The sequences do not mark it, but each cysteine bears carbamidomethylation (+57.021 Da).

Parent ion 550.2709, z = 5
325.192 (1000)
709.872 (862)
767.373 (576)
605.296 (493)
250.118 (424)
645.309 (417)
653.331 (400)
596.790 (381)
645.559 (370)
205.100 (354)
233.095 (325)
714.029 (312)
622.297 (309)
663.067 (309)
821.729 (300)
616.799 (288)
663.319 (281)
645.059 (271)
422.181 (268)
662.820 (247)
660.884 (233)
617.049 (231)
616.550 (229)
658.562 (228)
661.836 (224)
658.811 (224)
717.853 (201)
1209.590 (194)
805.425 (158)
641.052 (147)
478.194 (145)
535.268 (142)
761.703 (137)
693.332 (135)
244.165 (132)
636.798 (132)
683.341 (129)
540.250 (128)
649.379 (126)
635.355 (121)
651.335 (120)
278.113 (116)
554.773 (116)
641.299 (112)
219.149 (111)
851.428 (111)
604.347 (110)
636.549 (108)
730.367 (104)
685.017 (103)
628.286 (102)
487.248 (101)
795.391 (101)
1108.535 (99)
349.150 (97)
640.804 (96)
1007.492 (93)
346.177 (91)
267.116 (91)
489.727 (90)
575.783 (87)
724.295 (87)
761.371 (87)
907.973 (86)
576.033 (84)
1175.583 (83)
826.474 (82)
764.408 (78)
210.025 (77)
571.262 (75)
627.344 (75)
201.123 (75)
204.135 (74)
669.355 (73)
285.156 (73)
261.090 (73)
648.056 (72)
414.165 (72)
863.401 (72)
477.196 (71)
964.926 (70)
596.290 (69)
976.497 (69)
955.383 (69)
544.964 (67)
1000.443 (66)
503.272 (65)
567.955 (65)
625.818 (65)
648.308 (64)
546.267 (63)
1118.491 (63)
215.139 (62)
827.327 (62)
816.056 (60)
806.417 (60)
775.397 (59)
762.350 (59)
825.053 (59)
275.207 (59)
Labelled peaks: 204.135 (y2) | 649.379 (y6) | 325.192 (y6^2+) | 764.408 (y7) | 1007.492 (y9) | 1108.535 (y10) | 554.773 (y10^2+) | 1209.590 (y11) | 605.296 (y11^2+) | 661.836 (y12^2+) | 730.367 (y13^2+) | 487.248 (y13^3+) | 851.428 (y15^2+) | 567.955 (y15^3+) | 907.973 (y16^2+) | 976.497 (y17^2+) | 651.335 (y17^3+) | 685.017 (y18^3+) | 714.029 (y19^3+) | 767.373 (y20^3+) | 821.729 (y21^3+) | 285.156 (b3) | 825.053 (b21^3+) | 546.267 (y10-NH3^2+) | 596.290 (y11-H2O^2+) | 596.790 (y11-NH3^2+) | 653.331 (y12-NH3^2+) | 761.371 (b13-NH3^2+) | 349.150 (ANY internal)
Call: VANYCSTHLLEHITTNEDFRAAGK
Estimated probability: 99%
Mods: only the fixed ones
Error: +1.7 ppm
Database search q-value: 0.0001
Measured neutral mass: 2746.318 Da
Residues the ladder does not order: V1-N3, L10-E11, N16-E17, F19-A21, G23-K24

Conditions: The sample originates from Homo sapiens. Experimental condition: strain: HEK-293T; material: cells. Digestion protease: trypsin. Measured on Q Exactive (HCD).